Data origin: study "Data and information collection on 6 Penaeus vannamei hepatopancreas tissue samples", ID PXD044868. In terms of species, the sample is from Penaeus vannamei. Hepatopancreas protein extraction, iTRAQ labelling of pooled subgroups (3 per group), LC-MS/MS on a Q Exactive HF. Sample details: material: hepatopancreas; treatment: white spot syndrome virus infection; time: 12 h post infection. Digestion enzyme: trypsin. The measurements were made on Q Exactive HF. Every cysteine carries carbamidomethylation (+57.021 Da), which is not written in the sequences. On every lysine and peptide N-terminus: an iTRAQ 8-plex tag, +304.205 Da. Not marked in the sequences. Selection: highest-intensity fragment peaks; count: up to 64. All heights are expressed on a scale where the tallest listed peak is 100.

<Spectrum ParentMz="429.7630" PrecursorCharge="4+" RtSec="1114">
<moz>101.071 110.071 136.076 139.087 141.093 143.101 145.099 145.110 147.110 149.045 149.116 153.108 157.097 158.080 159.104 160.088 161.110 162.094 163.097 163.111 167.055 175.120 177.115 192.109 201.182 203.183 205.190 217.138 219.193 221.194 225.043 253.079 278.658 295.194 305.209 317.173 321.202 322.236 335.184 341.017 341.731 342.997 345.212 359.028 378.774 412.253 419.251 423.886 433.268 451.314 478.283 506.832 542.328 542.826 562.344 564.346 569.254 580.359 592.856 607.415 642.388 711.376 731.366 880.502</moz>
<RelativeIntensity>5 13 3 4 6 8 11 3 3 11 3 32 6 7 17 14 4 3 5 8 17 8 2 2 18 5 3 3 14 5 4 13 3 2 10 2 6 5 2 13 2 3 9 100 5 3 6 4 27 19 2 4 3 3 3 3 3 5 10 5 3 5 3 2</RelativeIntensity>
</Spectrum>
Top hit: QVGDKEK
Reliability: 90%
Modifications: only the fixed ones
Intensity explained: 17%
Cleavages seen: 6 of 6
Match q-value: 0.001
Order not shown by the fragments: none
Matched peaks:
ion	m/z
Imm-Q	101.071
intact tag	305.209
b1	433.268
y1	451.314
y3(2+)	506.832
y2-H2O	562.344
y4(2+)	564.346
y2	580.359
y5(2+)	592.856
y6(2+)	642.388